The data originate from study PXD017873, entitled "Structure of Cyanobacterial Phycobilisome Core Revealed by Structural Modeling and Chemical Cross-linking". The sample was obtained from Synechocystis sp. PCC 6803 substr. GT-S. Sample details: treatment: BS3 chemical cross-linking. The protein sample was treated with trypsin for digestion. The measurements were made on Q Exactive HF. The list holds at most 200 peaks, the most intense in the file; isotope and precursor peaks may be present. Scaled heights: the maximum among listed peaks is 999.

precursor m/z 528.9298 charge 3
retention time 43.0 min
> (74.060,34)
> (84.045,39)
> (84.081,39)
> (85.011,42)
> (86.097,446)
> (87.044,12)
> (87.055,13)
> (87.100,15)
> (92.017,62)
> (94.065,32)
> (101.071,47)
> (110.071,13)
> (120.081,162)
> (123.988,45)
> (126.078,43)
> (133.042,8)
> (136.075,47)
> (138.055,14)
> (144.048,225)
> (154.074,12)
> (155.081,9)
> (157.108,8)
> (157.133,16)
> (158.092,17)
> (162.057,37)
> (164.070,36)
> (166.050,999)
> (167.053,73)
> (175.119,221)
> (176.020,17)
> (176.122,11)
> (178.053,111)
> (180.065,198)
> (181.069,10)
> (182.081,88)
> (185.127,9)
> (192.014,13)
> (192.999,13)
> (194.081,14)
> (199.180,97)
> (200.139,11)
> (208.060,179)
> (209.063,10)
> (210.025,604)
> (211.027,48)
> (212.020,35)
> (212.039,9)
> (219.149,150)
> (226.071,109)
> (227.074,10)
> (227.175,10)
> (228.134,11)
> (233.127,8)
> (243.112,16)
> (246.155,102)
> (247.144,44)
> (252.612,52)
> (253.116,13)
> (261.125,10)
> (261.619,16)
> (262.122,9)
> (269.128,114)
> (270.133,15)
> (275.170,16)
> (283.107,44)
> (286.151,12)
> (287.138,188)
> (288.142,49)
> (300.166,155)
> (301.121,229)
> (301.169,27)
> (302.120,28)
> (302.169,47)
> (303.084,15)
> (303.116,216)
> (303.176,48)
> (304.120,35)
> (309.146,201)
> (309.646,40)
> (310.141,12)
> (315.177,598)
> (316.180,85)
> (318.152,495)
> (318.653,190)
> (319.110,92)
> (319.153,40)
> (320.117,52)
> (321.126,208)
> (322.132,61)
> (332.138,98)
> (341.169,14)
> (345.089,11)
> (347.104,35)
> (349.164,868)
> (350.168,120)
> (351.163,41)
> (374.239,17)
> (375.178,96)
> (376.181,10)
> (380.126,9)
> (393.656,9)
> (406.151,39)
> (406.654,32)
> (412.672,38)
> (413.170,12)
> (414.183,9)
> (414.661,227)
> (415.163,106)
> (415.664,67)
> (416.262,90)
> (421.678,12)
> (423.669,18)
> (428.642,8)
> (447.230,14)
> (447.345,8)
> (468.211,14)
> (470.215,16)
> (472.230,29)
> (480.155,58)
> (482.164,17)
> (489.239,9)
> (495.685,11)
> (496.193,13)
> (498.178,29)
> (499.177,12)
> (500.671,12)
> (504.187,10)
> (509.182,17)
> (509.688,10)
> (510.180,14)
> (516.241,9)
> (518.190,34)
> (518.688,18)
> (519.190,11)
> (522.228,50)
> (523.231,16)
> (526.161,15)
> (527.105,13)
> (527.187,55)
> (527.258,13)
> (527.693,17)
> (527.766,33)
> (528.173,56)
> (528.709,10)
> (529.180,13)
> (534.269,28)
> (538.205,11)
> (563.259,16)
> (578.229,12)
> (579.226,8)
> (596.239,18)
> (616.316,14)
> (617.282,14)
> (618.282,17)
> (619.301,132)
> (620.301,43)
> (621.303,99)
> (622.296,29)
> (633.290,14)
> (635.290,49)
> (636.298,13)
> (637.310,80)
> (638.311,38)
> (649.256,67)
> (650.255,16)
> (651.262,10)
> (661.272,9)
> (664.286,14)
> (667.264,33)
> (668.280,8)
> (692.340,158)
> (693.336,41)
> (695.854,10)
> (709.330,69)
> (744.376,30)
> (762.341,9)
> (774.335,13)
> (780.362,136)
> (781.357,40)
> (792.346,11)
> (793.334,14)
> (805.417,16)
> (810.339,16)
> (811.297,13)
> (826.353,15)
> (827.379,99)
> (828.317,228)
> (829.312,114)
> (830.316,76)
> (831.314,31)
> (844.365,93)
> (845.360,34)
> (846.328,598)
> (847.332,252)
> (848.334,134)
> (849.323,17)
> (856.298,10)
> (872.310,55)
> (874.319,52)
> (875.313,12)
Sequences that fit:
1) NDAHSALAIASC[Carbamidomethyl]VGAK (confidence 0.90)
Molecular formula: C65H109N21O23S | Theoretical neutral mass: 1583.7726 Da | Precursor error: -3.2 ppm | Cleavages seen: 9 of 15 | From protein: Photosystem I biogenesis protein BtpA (btpA, P72966) | Residues: 99-114 | Taxon: Synechocystis sp. | Measured neutral mass: 1583.768 Da | Order taken from the database: N1-A6, G14-A15
Ion assignments: y1++ (74.06), imm. K-NH3 (84.08), imm. L/I (86.10), a1 (87.06), imm. L/I iso1 (87.10), imm. H (110.07), imm. C(cam) (133.04), y2-H2O (200.14), y3 (275.17), b3-H2O (283.11), y4 (374.24), b9++ (447.23), y5 (534.27), b6-H2O (578.23), b6 (596.24), y6 (621.30), y7 (692.34), b7 (709.33), b8-H2O (762.34), b8 (780.36), y8 (805.42)